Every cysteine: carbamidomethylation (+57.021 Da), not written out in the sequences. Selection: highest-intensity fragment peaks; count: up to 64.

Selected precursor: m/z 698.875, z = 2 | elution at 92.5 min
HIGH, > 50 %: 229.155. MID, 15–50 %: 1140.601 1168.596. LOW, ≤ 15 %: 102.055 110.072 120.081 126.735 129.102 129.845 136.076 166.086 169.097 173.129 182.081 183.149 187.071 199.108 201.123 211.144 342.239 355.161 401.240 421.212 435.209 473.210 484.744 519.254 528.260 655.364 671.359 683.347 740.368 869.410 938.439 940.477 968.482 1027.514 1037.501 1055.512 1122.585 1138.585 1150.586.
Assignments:
229.155,y2
342.239,y3
655.364,y12^2
473.210,b4
683.347,b6
740.368,b7
869.410,b8
435.209,b8^2
968.482,b9
484.744,b9^2
1055.512,b10
528.260,b10^2
1168.596,b11
211.144,y2-H2O
1037.501,b10-H2O
519.254,b10-H2O^2
1150.586,b11-H2O
1027.514,a10
1140.601,a11
173.129,int(SI-CO)
187.071,int(GE)
201.123,int(SI)
102.055,imm(E)
Proposed peptides:
  SRNDPIGEVSIPL | 0.99
Chemical formula: C60H101N17O21
Monoisotopic mass: 1395.7358 Da
Matched intensity: 86%
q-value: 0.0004
Precursor neutral mass: 1395.735 Da
Order taken from the database: R2-D4, P5-I6, P12-L13

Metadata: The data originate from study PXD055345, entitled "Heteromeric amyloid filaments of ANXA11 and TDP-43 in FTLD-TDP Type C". The sample was taken from Homo sapiens. Recorded for this sample: material: prefrontal cortex, sarkosyl-insoluble filament extract; clinical group: FTLD-TDP type C; extract: sarkosyl-insoluble, chymotrypsin digest; fraction: 3. enzyme=chymotrypsin. Instrument = Q Exactive Plus; fragmentation = HCD.